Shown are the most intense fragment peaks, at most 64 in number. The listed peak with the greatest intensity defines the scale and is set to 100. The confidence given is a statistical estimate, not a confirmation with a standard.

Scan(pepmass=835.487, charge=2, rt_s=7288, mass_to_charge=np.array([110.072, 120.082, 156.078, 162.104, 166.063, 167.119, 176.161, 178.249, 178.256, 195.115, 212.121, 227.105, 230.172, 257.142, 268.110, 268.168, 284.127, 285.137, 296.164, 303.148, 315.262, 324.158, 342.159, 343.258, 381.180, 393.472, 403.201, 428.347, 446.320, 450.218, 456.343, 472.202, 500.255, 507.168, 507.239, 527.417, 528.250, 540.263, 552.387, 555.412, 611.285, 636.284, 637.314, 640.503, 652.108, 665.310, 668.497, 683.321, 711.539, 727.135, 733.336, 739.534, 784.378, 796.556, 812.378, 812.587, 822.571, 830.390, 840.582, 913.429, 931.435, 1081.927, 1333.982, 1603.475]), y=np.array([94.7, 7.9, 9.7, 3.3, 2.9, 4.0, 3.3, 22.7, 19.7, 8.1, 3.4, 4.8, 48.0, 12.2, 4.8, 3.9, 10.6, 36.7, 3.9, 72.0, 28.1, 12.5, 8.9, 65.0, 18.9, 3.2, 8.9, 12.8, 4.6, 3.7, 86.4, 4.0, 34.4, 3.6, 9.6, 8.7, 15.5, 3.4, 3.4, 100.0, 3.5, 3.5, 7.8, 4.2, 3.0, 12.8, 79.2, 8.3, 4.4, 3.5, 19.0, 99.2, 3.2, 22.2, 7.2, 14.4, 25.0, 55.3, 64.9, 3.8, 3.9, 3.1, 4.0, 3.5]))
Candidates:
1. [TMT6plex]-LIVIATPPEGFHF (near certain, 99%)
PTMs: a TMT 6/10/11-plex tag on the N-terminus
Calculated monoisotopic mass: 1668.9442 Da
Explained intensity: 83%
Organism: Desulfitobacterium hafniense
Stretches of unproven order: H12-F13
Interpreted peaks:
ion	m/z
y2	303.148
y3	450.218
y4	507.239
y5	636.284
y6	733.336
y7	830.390
y8	931.435
b1	343.258
b2	456.343
b3	555.412
b4	668.497
b5	739.534
b6	840.582
y2-18	285.137
y7-18	812.378
y8-18	913.429
b6-18	822.571
a1	315.262
a2	428.347
a3	527.417
a4	640.503
a5	711.539
a6	812.587
internal PP-28	167.119
internal PP	195.115
internal PE	227.105
internal PEG	284.127
internal TPP	296.164
internal PPE	324.158
internal GFH	342.159
internal PPEG	381.180
internal PPEGF	528.250
internal PPEGFH	665.310
immonium H	110.072
immonium F	120.082
intact tag	230.172

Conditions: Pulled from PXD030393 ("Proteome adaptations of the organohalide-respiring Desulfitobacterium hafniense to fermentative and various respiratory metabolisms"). The sample is from Desulfitobacterium hafniense DCB-2. Experimental condition: strain: DCB-2; material: cells; extract: OFF-Gel peptide fraction; fraction: 05. Digestion enzyme: trypsin. The mass spectrometer used was Orbitrap Fusion Lumos, with HCD as the fragmentation method.